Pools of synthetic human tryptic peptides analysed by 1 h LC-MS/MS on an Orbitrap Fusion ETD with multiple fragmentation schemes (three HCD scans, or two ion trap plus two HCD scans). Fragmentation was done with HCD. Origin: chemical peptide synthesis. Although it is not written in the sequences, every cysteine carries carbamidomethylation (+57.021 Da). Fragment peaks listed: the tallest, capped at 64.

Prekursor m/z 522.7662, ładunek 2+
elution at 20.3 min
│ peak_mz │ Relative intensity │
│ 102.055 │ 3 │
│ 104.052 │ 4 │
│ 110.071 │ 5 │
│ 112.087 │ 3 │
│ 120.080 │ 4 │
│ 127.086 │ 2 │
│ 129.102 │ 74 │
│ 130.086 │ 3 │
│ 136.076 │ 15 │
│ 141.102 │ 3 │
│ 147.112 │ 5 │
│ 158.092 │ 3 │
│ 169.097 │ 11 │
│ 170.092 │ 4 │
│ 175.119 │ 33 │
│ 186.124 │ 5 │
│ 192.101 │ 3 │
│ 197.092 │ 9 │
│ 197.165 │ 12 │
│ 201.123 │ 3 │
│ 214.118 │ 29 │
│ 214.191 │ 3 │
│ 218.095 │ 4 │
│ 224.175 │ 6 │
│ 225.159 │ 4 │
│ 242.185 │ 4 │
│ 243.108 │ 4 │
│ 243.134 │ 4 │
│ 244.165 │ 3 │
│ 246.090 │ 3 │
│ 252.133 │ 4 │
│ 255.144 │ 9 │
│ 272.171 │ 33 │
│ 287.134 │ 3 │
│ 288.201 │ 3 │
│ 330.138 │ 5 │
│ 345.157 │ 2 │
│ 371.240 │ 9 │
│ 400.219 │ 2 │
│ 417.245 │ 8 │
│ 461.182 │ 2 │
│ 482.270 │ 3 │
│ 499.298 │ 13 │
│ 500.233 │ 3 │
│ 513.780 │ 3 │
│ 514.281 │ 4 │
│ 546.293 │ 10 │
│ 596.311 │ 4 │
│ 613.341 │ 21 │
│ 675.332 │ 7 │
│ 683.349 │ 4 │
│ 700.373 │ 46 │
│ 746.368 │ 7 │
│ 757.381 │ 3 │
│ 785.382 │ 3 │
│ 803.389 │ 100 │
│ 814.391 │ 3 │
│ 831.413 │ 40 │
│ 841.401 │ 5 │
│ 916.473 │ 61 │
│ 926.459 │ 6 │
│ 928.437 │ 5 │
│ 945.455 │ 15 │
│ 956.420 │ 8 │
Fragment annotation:
175.119  y1 +R
272.171  y2 +P
371.240  y3 +V
499.298  y4 +Q
613.341  y5 +N
700.373  y6 +S
831.413  y7 +M
945.455  y8 +N
214.118  b2 +VN
345.157  b3 +M
158.092  y1-NH3
255.144  y2-NH3
482.270  y4-NH3
596.311  y5-NH3
683.349  y6-NH3
814.391  y7-NH3
928.437  y8-NH3
197.092  b2-NH3
186.124  a2
218.095  int(NM-CO)
243.108  int(NQ)
246.090  int(NM)
330.138  int(SNQ)
461.182  int(MSNQ)
104.052  imm(M)
112.087  imm(R-NH3)
Peptide call: VNMSNQVPR - confident
Modified residues: none; Molecular formula: C42H73N15O14S; Calculated monoisotopic mass: 1043.5182 Da; Explained intensity: 43%; Cleavages seen: 8 of 8